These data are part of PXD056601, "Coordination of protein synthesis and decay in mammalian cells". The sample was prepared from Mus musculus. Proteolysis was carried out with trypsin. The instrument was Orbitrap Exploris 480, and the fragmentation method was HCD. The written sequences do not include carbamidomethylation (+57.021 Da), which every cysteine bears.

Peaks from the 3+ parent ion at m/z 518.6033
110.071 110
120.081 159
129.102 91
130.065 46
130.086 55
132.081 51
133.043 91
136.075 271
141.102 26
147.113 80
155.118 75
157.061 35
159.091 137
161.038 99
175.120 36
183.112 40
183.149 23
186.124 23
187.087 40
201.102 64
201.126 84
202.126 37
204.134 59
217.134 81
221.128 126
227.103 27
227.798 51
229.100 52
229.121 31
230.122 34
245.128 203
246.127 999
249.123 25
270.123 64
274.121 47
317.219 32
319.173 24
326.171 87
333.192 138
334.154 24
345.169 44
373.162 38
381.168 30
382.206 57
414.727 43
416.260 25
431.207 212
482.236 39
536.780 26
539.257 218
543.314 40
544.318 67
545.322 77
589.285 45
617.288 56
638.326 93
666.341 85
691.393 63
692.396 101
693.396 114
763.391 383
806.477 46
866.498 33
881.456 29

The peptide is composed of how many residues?
Length: 15 residues.

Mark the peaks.
175.120 y1 +R, 319.173 y3 +SG, 482.236 y4 +Y, 539.257 y5 +G, 638.326 y6 +V, 881.456 y9 +GSV, 249.123 b2 +TF, 221.128 a2, 120.081 immonium F, 136.075 immonium Y

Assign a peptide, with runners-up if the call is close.
TFPLDVGSVVGYSGR
Chance of being right: 99%